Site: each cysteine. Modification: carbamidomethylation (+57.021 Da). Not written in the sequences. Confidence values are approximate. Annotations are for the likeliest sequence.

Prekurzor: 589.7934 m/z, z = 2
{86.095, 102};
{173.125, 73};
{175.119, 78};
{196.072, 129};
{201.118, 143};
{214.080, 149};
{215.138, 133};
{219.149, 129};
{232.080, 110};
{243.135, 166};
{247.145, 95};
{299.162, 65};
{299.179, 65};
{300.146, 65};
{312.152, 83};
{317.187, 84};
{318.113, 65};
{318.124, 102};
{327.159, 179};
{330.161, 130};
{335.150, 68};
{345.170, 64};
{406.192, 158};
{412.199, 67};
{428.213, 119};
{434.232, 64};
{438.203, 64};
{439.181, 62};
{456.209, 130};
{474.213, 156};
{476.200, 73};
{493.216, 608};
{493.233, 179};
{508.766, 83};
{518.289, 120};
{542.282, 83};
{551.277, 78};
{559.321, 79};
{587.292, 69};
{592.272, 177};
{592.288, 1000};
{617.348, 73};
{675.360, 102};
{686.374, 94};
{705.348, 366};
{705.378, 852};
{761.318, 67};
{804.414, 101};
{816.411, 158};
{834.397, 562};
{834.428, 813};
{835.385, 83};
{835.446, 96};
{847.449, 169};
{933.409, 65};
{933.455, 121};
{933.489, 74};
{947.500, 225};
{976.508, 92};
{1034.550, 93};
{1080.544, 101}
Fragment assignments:
175.119,y1 +R
335.150,y2 +C
406.192,y3 +A
493.216,y4 +S
592.288,y5 +V
705.378,y6 +I
834.428,y7 +E
947.500,y8 +L
1034.550,y9 +S
474.213,b5
686.374,b7 +IV
318.124,y2-NH3
476.200,y4-NH3
816.411,y7-H2O
508.766,y9-H2O++
214.080,b3-H2O
456.209,b5-H2O
215.138,internal-LE-CO
243.135,internal-LE
86.095,immonium L/I
Best hit: GSSLEIVSACR
Chance of being right: 99%
Alternative assignments: none in contention
Modified residues: only the fixed ones
Elemental formula: C47H83N15O18S
Precursor mass error: -3.3 ppm
Matched intensity: 53%
Taxon: Homo sapiens

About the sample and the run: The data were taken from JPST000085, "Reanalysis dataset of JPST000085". The material is from Homo sapiens. The sample: strain: 585A1 induced pluripotent stem cell line; material: cells. Digest: trypsin. The experiment used TripleTOF 5600 as its mass spectrometer.